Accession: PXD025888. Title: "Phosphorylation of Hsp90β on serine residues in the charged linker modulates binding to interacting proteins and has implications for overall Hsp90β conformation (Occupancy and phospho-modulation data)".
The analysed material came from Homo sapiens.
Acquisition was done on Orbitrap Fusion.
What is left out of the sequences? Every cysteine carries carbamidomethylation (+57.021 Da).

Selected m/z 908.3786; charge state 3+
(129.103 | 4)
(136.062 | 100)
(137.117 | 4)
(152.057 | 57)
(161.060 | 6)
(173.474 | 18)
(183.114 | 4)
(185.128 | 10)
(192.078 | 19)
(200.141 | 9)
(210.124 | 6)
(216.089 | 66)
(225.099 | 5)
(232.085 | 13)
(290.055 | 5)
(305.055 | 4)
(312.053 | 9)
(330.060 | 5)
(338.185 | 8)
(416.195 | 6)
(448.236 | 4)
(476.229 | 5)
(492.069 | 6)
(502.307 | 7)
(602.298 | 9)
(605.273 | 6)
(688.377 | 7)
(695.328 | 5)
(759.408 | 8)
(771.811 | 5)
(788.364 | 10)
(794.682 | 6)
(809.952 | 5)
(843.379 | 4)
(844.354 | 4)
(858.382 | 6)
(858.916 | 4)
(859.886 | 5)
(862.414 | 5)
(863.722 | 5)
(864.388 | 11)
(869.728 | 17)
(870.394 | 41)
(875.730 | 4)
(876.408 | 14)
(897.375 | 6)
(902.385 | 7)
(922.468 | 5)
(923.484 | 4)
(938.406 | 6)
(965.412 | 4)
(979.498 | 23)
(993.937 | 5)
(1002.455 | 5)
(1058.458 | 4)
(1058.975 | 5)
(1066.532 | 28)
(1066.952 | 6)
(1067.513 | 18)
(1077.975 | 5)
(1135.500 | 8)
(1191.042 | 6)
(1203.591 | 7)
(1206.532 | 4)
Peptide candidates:
1. QVQHEES[Phospho]TEGEADHSGYAGELGFR[Label:13C(6)15N(4)] (confidence 0.80)
2. QVQHEEST[Phospho]EGEADHSGYAGELGFR[Label:13C(6)15N(4)] (confidence 0.20)
Localization is not certain.
Species: Homo sapiens | Neutral mass: 2722.114 Da
Assigned peaks (first sequence):
185.128: y1
200.141: a2
210.124: b2-H2O
338.185: b3-H2O
476.229: b4-NH3
502.307: y4
602.298: y11(2+)
605.273: b5-NH3
688.377: y6
695.328: y13(2+)
759.408: y7
788.364: y15(2+)
875.730: precursor-H3PO4(3+)
902.385: precursor-H2O(3+)
922.468: y8
923.484: y8 13C
979.498: y9
1002.455: y19-H3PO4(2+)
1066.532: y10
1066.952: y20-H3PO4(2+)
1135.500: y21-H3PO4(2+)
1203.591: y11